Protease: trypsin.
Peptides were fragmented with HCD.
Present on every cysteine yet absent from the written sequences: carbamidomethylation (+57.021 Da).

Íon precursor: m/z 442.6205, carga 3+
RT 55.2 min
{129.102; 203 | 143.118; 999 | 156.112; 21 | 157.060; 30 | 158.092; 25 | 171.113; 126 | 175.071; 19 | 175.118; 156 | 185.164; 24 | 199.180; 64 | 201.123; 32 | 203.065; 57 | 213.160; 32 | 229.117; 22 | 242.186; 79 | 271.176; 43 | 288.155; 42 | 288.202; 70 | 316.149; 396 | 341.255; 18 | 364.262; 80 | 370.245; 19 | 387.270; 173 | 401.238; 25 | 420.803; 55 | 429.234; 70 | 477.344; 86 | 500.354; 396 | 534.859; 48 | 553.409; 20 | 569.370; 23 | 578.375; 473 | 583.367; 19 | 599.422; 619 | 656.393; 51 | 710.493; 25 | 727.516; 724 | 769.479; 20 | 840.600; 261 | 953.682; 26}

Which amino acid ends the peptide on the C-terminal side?
The residue is arginine (R).

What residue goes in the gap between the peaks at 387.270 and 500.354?
The separation is 113.084, consistent with leucine or isoleucine (L/I) at residue mass 113.084.

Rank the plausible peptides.
  GISDIIKVLVLR [0.99]

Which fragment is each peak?
175.118 [y1] | 288.202 [y2] | 387.270 [y3] | 500.354 [y4] | 599.422 [y5] | 727.516 [y6] | 364.262 [y6++] | 840.600 [y7] | 420.803 [y7++] | 953.682 [y8] | 477.344 [y8++] | 534.859 [y9++] | 578.375 [y10++] | 171.113 [b2] | 158.092 [y1-NH3] | 271.176 [y2-NH3] | 370.245 [y3-NH3] | 710.493 [y6-NH3] | 569.370 [y10-H2O++] | 143.118 [a2] | 175.071 [int. SD-CO] | 185.164 [int. VL-CO] | 201.123 [int. IS] | 203.065 [int. SD] | 213.160 [int. VL] | 229.117 [int. DI] | 242.186 [int. IK] | 316.149 [int. ISD] | 341.255 [int. IKV] | 429.234 [int. ISDI]

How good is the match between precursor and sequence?
Calculation gives m/z 442.6220, hence an error of -3.4 ppm.